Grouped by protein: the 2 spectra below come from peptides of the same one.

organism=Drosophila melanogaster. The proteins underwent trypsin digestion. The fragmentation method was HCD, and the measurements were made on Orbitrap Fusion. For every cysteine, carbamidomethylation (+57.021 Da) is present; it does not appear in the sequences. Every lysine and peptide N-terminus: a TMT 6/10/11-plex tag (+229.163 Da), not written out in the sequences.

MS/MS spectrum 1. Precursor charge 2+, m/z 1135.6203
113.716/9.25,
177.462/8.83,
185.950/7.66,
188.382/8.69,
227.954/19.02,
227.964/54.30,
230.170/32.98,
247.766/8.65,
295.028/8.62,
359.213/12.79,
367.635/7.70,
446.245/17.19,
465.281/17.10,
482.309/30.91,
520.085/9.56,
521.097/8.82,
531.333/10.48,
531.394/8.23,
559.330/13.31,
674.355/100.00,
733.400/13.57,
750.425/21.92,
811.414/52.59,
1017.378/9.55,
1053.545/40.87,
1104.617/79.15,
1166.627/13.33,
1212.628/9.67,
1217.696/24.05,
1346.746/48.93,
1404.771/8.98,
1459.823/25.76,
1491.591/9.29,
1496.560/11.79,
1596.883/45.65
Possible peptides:
#1 ESIDHIEIPSAVPGNPPLR (confident, 99%)
Peak assignments:
113.716/9.25 <none>,
177.462/8.83 <none>,
185.950/7.66 <none>,
188.382/8.69 <none>,
227.954/19.02 <none>,
227.964/54.30 <none>,
230.170/32.98 <whole tag>,
247.766/8.65 <none>,
295.028/8.62 <none>,
359.213/12.79 <b1>,
367.635/7.70 <none>,
446.245/17.19 <b2>,
465.281/17.10 <y4-NH3>,
482.309/30.91 <y4>,
520.085/9.56 <none>,
521.097/8.82 <none>,
531.333/10.48 <a3>,
531.394/8.23 <none>,
559.330/13.31 <b3>,
674.355/100.00 <b4>,
733.400/13.57 <y7-NH3>,
750.425/21.92 <y7>,
811.414/52.59 <b5>,
1017.378/9.55 <none>,
1053.545/40.87 <b7>,
1104.617/79.15 <y11>,
1166.627/13.33 <b8>,
1212.628/9.67 <none>,
1217.696/24.05 <y12>,
1346.746/48.93 <y13>,
1404.771/8.98 <none>,
1459.823/25.76 <y14>,
1491.591/9.29 <none>,
1496.560/11.79 <none>,
1596.883/45.65 <y15>

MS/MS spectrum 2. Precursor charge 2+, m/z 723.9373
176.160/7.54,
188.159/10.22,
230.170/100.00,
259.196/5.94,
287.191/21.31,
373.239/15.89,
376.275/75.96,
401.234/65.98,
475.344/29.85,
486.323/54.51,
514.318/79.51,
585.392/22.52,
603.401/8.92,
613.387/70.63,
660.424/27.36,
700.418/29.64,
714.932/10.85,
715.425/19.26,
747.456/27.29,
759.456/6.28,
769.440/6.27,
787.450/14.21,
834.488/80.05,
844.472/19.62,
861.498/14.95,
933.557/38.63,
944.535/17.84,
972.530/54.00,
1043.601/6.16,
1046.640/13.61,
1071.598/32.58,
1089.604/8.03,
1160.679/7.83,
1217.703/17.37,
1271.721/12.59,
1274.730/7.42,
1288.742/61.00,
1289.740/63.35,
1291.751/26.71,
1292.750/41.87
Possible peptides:
#1 GNLVSSGQVK (confident, 99%)
Peak assignments:
176.160/7.54 <none>,
188.159/10.22 <none>,
230.170/100.00 <whole tag>,
259.196/5.94 <a1>,
287.191/21.31 <b1>,
373.239/15.89 <a2>,
376.275/75.96 <y1>,
401.234/65.98 <b2>,
475.344/29.85 <y2>,
486.323/54.51 <a3>,
514.318/79.51 <b3>,
585.392/22.52 <y3-H2O>,
603.401/8.92 <y3>,
613.387/70.63 <b4>,
660.424/27.36 <y4>,
700.418/29.64 <b5>,
714.932/10.85 <precursor-H2O++>,
715.425/19.26 <precursor-NH3++>,
747.456/27.29 <y5>,
759.456/6.28 <a6>,
769.440/6.27 <b6-H2O>,
787.450/14.21 <b6>,
834.488/80.05 <y6>,
844.472/19.62 <b7>,
861.498/14.95 <none>,
933.557/38.63 <y7>,
944.535/17.84 <a8>,
972.530/54.00 <b8>,
1043.601/6.16 <a9>,
1046.640/13.61 <y8>,
1071.598/32.58 <b9>,
1089.604/8.03 <none>,
1160.679/7.83 <y9>,
1217.703/17.37 <none>,
1271.721/12.59 <none>,
1274.730/7.42 <none>,
1288.742/61.00 <none>,
1289.740/63.35 <none>,
1291.751/26.71 <none>,
1292.750/41.87 <none>

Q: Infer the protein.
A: Isoleucine--tRNA ligase, cytoplasmic (IleRS, Q8MSW0).

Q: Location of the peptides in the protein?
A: GNLVSSGQVK (394-403), ESIDHIEIPSAVPGNPPLR (510-528).

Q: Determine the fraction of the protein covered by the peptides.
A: Sequence coverage is 2% (29 of 1229 residues).